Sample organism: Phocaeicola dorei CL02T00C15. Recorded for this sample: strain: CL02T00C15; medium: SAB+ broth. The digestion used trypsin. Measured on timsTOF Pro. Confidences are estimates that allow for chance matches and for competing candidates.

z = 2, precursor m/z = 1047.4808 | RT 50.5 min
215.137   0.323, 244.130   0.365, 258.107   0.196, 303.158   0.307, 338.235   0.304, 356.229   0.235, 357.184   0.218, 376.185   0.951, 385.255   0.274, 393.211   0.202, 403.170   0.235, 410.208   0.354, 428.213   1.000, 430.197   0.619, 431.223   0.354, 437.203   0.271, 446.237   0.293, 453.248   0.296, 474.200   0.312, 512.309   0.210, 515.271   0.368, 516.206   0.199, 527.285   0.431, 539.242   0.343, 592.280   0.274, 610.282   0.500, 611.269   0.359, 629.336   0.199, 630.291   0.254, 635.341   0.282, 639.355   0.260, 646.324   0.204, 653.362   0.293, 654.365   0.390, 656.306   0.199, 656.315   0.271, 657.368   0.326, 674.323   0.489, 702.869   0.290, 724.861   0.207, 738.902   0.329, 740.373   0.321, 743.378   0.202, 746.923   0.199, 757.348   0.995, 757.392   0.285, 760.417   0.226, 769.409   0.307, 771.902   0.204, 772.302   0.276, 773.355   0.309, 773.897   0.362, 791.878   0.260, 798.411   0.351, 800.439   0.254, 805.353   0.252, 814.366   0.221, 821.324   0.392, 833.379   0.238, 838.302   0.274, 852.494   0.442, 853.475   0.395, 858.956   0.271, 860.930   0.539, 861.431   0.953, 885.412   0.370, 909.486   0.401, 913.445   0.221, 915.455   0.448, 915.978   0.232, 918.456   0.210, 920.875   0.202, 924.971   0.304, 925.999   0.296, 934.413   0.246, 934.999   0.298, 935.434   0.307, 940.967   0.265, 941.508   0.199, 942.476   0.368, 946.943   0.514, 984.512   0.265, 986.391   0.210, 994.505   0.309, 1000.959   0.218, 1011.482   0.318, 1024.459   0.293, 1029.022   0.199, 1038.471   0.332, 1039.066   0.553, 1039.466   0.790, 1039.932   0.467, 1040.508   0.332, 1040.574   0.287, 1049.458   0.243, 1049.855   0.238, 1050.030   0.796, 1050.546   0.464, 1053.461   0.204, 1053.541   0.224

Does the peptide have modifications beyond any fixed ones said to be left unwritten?
Modifications to report: none.

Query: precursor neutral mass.
Take the m/z, subtract 1.00728, multiply what remains by 2, and you get 2092.947 Da.

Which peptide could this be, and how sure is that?
1. SNLDLMDTYQGVFAYDNK, probability 99%

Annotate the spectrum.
{"y3": 376.185, "y4": 539.242, "y5": 610.282, "y6": 757.348, "y8": 913.445, "y16(2+)": 946.943, "b4": 430.197, "b6": 674.323, "b9": 1053.461, "y2-NH3": 244.130, "y5-H2O": 592.280, "y9-NH3": 1024.459, "b6-H2O": 656.306, "a6": 646.324, "prec-H2O(2+)": 1038.471}